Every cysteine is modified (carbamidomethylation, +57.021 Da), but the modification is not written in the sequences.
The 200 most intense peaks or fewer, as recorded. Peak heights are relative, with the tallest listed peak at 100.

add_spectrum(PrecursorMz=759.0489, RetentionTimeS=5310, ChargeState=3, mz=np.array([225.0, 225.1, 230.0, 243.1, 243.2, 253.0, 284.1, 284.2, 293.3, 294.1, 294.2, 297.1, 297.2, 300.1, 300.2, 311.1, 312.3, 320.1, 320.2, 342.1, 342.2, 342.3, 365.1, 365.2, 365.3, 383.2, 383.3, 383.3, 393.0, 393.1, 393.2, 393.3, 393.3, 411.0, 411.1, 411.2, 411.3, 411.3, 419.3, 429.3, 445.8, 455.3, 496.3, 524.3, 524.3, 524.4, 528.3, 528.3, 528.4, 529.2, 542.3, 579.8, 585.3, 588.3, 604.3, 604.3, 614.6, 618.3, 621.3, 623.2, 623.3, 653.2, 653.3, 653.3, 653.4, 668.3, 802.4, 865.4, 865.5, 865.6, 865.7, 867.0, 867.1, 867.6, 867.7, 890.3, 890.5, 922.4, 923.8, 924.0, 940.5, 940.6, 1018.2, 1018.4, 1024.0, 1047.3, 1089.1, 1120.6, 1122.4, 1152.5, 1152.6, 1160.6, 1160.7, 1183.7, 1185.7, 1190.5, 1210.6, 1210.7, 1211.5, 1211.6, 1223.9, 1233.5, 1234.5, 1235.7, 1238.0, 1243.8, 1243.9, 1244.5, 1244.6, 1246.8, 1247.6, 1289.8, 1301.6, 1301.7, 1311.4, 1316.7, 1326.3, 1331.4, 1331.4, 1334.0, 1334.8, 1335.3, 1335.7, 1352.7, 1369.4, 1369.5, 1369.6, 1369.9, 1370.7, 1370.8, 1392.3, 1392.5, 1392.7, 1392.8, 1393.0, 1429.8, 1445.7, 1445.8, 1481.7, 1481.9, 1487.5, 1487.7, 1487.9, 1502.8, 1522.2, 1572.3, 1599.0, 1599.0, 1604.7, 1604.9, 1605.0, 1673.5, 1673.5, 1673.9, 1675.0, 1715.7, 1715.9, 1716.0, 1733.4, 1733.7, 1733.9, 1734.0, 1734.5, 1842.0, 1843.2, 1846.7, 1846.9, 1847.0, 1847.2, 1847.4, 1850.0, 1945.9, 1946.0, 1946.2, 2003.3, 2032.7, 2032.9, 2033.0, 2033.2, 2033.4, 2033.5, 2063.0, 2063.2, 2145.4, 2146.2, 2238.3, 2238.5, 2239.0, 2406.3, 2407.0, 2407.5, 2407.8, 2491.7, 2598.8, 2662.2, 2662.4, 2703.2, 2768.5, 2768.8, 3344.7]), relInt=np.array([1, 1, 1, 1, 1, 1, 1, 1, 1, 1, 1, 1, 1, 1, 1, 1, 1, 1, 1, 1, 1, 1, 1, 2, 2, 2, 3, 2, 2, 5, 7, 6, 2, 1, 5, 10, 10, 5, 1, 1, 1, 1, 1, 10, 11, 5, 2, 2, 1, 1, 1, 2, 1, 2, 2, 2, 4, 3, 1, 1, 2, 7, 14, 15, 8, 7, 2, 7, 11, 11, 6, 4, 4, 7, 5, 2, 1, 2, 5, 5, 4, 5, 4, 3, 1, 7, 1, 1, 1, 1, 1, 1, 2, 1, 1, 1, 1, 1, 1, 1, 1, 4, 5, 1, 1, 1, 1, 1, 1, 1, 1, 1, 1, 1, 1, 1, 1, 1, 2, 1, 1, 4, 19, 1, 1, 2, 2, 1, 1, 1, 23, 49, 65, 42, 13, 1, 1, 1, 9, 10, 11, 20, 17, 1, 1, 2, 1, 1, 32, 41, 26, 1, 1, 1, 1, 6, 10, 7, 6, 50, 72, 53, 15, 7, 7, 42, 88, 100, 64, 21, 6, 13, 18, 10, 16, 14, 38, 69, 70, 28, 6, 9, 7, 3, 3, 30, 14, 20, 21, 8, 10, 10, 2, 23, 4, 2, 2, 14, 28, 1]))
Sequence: EISVLEVIGTNQ[+0.9840]TDDKELDR (very weak); or EISVLEVIGTN[+0.9840]QTDDKELDR (very weak)
The fragments leave the site open.
Measured neutral mass: 2274.125 Da
Assignments under the best match:
m/z 411.3: b4-H2O
m/z 524.3: b5-H2O
m/z 653.3: b6-H2O
m/z 668.3: y11++
m/z 865.5: b8-H2O
m/z 867.6: y15++
m/z 922.4: b9-H2O
m/z 924.0: y16++
m/z 940.6: b9
m/z 1234.5: y10
m/z 1235.7: y10 13C
m/z 1335.7: y11
m/z 1392.7: y12
m/z 1487.7: y13-H2O
m/z 1604.9: y14
m/z 1715.9: y15-H2O or a16
m/z 1733.9: y15
m/z 1847.0: y16
m/z 1946.0: y17
m/z 2033.2: y18

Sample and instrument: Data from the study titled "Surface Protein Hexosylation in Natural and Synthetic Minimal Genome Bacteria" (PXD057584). The study's record names Mycoplasmoides genitalium G37 and Mycoplasma mycoides subsp. capri str. GM12. Recorded for this sample: strain: JCVI-Syn3A; material: membrane-enriched cell fraction; genotype: synthetic minimal genome; medium: SP4 medium with 3 mg/mL maltose; time: stationary phase; extract: trypsin/Lys-C digest, C18 cleanup. Protease: trypsin. For these measurements the instrument was LTQ Orbitrap Velos Pro. Fragment m/z values are accurate only to about 0.5.